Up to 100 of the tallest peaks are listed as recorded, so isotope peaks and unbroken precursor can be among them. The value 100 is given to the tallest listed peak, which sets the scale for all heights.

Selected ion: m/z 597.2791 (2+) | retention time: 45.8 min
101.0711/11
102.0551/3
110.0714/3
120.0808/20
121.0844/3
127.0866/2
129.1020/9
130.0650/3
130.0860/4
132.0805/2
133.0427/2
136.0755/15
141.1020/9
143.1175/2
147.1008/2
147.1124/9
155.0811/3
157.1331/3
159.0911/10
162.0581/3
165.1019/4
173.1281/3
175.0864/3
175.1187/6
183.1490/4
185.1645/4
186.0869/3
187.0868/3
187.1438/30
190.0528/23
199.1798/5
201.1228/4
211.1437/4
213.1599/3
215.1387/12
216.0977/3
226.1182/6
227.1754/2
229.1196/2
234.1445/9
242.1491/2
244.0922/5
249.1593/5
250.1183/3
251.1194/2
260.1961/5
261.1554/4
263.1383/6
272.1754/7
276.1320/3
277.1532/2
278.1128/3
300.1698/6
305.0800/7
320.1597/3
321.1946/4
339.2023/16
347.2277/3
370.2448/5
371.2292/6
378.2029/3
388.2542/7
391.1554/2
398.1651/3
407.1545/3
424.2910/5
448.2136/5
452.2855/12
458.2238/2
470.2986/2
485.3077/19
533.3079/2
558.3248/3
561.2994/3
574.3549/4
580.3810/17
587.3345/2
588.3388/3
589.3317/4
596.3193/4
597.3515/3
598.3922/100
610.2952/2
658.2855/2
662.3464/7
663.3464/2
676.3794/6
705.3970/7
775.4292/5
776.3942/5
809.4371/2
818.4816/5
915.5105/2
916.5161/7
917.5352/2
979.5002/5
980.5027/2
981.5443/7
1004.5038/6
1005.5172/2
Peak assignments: 147.1124 -> y1 +K; 234.1445 -> y2 +S; 347.2277 -> y3 +I; 533.3079 -> y4 +W; 776.3942 -> y6 +DQ; 1004.5038 -> y8 +DL; 190.0528 -> b1 +(ac)-M(ox); 305.0800 -> b2 +D; 129.1020 -> y1-H2O; 130.0860 -> y1-NH3; 162.0581 -> a1; 101.0711 -> imm. Q; 159.0911 -> imm. W
Candidate sequences:
  (ac)-M(ox)DLDQWISK, probability 0.99
Precursor error: +0.2 ppm
Explained intensity: 16%
Cleavages seen: 7 of 8
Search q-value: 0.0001

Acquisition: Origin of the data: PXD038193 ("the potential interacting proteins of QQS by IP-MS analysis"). Taxonomy: Arabidopsis thaliana. Experimental condition: material: anthers; time: flower stage 12-15; genotype: wild type; extract: anti-FLAG immunoprecipitation. Enzymatic digestion was performed using trypsin. Tandem mass spectra were obtained on LTQ by means of HCD fragmentation.